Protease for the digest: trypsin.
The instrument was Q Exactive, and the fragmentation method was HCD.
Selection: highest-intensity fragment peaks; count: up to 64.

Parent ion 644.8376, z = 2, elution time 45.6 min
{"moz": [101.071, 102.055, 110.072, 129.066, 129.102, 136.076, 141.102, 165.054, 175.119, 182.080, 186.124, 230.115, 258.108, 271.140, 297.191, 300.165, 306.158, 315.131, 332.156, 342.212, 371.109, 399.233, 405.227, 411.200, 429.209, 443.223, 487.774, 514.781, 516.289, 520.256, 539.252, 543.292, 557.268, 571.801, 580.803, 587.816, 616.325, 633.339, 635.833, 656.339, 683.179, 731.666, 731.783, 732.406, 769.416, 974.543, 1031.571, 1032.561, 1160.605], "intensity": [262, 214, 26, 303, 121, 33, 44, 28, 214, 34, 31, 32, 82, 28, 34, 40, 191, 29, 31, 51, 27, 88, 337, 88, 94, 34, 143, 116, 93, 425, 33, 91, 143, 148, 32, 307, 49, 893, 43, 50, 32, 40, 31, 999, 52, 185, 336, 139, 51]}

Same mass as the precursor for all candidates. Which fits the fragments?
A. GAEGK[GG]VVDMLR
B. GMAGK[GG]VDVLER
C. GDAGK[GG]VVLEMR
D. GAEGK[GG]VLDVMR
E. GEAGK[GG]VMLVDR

Candidate D. For the b and y ions, the match counts are 15 for A, 2 for B, 3 for C, 19 for D and 12 for E.

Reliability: 99%
Labelled peaks: a2 101.07 | imm(E) 102.06 | b2 129.07 | y1 175.12 | a3 230.12 | b3 258.11 | internal GK[GG] 300.17 | y2 306.16 | b4 315.13 | internal K[GG]V 342.21 | internal GK[GG]V 399.23 | y3 405.23 | internal EGK[GG]-H2O 411.20 | internal EGK[GG] 429.21 | y7^2 487.77 | y8^2 516.29 | y4 520.26 | b5-H2O 539.25 | b5 557.27 | y9-H2O^2 571.80 | y9^2 580.80 | y10^2 616.33 | y5 633.34 | precursor-H2O^2 635.83 | b6 656.34 | y6 732.41 | b7 769.42 | y7 974.54 | y8 1031.57 | y9 1160.61